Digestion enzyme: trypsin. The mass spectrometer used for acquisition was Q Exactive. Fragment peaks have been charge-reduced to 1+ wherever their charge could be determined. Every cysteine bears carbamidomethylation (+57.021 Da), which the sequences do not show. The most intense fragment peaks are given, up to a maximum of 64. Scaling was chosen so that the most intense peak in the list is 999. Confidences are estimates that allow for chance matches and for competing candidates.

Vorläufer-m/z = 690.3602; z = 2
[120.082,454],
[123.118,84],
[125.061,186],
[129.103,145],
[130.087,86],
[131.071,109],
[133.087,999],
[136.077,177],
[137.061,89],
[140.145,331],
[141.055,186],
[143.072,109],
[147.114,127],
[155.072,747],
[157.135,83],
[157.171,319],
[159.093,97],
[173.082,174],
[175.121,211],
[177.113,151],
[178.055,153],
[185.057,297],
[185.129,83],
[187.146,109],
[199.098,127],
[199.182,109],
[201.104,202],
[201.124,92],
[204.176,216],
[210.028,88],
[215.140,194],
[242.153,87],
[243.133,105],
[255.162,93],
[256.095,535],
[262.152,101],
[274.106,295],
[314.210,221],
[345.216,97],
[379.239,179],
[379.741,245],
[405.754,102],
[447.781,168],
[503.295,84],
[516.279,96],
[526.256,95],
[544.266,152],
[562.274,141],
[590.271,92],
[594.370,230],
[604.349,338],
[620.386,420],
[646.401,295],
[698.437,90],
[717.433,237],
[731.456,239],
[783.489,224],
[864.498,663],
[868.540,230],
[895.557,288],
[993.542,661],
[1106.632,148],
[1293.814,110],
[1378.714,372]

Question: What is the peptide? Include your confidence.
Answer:
#1 DSALEFLTQLSR 0.99

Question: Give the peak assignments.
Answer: 175.121 (y1), 262.152 (y2), 503.295 (y4), 604.349 (y5), 717.433 (y6), 864.498 (y7), 993.542 (y8), 1106.632 (y9), 274.106 (b3), 185.057 (b2-H2O), 256.095 (b3-H2O), 120.082 (imm(F))

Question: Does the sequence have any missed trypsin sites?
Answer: Zero.

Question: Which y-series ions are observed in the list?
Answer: y1, y2, y4, y5, y6, y7, y8 and y9.

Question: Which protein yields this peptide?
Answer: Integrator complex assembly factor BRAT1 (BRAT1, Q6PJG6), residues 518 to 529.

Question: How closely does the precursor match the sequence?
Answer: Referenced to the computed m/z of 690.3619, the error is -2.5 ppm.